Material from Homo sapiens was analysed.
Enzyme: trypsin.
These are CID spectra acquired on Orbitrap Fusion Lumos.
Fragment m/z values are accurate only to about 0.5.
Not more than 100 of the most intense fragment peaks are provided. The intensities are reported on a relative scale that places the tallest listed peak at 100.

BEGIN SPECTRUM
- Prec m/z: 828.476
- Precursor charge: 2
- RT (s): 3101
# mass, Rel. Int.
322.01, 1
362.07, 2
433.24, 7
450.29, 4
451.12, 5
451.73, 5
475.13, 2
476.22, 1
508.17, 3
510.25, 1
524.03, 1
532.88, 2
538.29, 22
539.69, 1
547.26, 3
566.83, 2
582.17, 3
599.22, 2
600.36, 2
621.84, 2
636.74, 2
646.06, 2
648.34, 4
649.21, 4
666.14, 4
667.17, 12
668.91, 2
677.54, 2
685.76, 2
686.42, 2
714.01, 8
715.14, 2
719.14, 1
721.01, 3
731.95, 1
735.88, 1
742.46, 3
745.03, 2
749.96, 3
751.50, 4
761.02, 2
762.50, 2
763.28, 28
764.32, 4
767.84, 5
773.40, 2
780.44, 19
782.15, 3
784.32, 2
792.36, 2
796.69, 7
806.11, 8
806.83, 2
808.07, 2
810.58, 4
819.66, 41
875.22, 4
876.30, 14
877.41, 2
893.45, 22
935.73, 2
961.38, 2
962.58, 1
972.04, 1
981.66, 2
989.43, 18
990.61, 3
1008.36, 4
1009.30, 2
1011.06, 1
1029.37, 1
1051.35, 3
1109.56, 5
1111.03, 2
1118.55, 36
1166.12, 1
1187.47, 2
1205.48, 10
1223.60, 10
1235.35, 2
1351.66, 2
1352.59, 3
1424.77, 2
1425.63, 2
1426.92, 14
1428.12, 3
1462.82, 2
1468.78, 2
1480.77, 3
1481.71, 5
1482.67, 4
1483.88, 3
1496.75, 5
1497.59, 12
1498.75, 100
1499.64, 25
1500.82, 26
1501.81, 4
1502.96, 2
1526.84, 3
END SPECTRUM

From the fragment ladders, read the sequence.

The precursor appears at m/z 828.476 with charge 2+; its neutral mass is 1654.937 Da.

Reading from the C-terminal end, the y series starts at water plus a proton (19.018):
y1 451.12: +432.10 = K(+304.21)
y2 538.29: +87.17 = S
y3 667.17: +128.88 = E
y4 780.44: +113.27 = L/I
y5 893.45: +113.01 = L/I
y7 1109.56: +216.11 = possibly D + T, or E + S
y8 1223.60: +114.04 = N
MH+ minus the last y ion: 432.34 = Q with the terminal +304.21

b series, read from the N-terminus, starting from a proton (1.007):
b2 547.26: +546.25 = possibly E + L/I, or N + Q, after taking off the terminal +304.21
b3 648.34: +101.08 = T
b4 763.28: +114.94 = D
b5 876.30: +113.02 = L/I
b6 989.43: +113.13 = L/I
b7 1118.55: +129.12 = E
b8 1205.48: +86.93 = S
Gap from the last b ion to MH+ - H2O: 432.45 = K(+304.21)

Result: [TMTpro]-QNTDLLESK[TMTpro], 1654.939 Da (calculated). Caveat: nothing in these steps tells L from I.

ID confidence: 0.99
Fragment assignments: 451.12 is y1; 538.29 is y2; 547.26 is b2; 648.34 is b3; 667.17 is y3; 763.28 is b4; 764.32 is b4 isotope; 780.44 is y4; 819.66 is prec-H2O++; 876.30 is b5; 877.41 is b5 isotope; 893.45 is y5; 989.43 is b6; 1109.56 is y7; 1118.55 is b7; 1187.47 is b8-H2O; 1205.48 is b8; 1223.60 is y8